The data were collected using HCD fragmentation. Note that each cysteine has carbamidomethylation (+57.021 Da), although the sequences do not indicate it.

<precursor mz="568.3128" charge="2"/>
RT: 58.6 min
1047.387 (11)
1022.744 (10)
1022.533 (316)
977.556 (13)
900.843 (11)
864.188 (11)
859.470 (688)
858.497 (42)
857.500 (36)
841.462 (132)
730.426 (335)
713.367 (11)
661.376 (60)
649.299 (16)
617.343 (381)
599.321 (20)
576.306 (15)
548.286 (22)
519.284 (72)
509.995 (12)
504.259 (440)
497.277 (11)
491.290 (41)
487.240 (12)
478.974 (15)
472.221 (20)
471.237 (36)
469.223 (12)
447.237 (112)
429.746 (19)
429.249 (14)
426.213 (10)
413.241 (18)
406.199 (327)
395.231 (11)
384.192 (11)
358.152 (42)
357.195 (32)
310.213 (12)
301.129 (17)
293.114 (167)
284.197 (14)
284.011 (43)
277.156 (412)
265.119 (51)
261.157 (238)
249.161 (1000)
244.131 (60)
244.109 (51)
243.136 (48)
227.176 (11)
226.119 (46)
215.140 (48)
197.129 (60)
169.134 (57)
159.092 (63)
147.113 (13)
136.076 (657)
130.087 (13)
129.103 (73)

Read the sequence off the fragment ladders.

A neutral mass of 1134.611 Da follows from the precursor at m/z 568.3128 with charge 2+.

Stepping through the y ions from the C-terminus, beginning from water plus a proton (19.018):
y1 147.113: +128.095 = K
y2 261.157: +114.044 = N
y3 447.237: +186.080 = W
y4 504.259: +57.022 = G
y5 617.343: +113.084 = L/I
y6 730.426: +113.083 = L/I
y7 859.470: +129.044 = E
y8 1022.533: +163.063 = Y
Mass difference, last y ion to MH+: 113.09 = L/I

The b ladder begins at 1.007 (a proton) and is read from the N-terminus:
b2 277.156: +276.149 = perhaps L/I + Y (order unknown)
b3 406.199: +129.043 = E
b4 519.284: +113.085 = L/I

IYEIIGWNK matches; calculated mass 1134.607 Da. Caveat: nothing in these steps tells L from I.

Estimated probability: 0.99
Annotated peaks: y1-H2O (129.10); y1-NH3 (130.09); imm Y (136.08); y1 (147.11); imm W (159.09); EI-CO internal (215.14); II internal (227.18); EI internal (243.14); GW internal (244.11); y2-NH3 (244.13); a2 (249.16); y2 (261.16); YE-CO internal (265.12); b2 (277.16); IIG internal (284.20); YE internal (293.11); WN internal (301.13); IGW internal (357.20); GWN internal (358.15); b3 (406.20); EIIG internal (413.24); y3 (447.24); IGWN internal (471.24); a4 (491.29); y4 (504.26); b4 (519.28); y5 (617.34); y6 (730.43); y7-H2O (841.46); y7 (859.47); y8 (1022.53)